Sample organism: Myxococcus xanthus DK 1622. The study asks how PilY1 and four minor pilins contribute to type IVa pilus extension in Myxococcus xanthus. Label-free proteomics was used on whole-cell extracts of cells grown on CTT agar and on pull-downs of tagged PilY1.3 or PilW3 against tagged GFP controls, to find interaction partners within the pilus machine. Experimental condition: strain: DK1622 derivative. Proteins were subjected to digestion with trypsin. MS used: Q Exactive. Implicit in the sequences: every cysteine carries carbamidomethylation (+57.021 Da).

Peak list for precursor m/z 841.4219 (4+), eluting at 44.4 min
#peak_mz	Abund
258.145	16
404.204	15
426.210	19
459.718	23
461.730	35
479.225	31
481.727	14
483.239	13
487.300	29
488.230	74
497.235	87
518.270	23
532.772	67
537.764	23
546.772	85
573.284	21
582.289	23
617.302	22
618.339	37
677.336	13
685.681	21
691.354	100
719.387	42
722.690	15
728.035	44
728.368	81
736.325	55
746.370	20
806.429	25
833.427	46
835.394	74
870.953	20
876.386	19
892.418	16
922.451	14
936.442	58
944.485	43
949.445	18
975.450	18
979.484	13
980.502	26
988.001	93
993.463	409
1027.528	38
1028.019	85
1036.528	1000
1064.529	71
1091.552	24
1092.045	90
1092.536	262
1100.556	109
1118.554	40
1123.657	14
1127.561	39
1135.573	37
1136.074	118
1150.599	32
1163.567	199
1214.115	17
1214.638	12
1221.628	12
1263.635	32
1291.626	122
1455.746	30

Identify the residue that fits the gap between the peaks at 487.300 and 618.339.
The gap comes to 131.039. The residue that fits is methionine (M), residue mass 131.040.

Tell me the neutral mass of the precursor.
A neutral mass of 3361.658 Da follows from (m/z − 1.00728) × 4.

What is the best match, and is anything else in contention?
TTFRDDVTGVAQPSFERPHALGFNTMLQAR - high

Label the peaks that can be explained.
{"int. VTG": 258.145, "b8-H2O++": 459.718, "y4": 487.300, "b9-H2O++": 488.230, "b9++": 497.235, "b10-H2O++": 537.764, "b10++": 546.772, "b11-H2O++": 573.284, "b11++": 582.289, "int. PSFER": 617.302, "y5": 618.339, "y18+++": 691.354, "y6": 719.387, "b6": 736.325, "y14++": 806.429, "y7": 833.427, "b7": 835.394, "y15++": 870.953, "b8": 936.442, "y16++": 944.485, "b9-H2O": 975.450, "y17-NH3++": 979.484, "y8": 980.502, "y17++": 988.001, "b9": 993.463, "y18-H2O++": 1027.528, "y18-NH3++": 1028.019, "y18++": 1036.528, "a10": 1064.529, "y19-H2O++": 1091.552, "y19-NH3++": 1092.045, "b10": 1092.536, "y19++": 1100.556, "y20-NH3++": 1127.561, "a11": 1135.573, "y20++": 1136.074, "y10": 1150.599, "b11": 1163.567, "y22++": 1214.115, "y11": 1221.628, "a12": 1263.635, "b12": 1291.626, "y13": 1455.746}

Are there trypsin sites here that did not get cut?
1 skipped, after R4.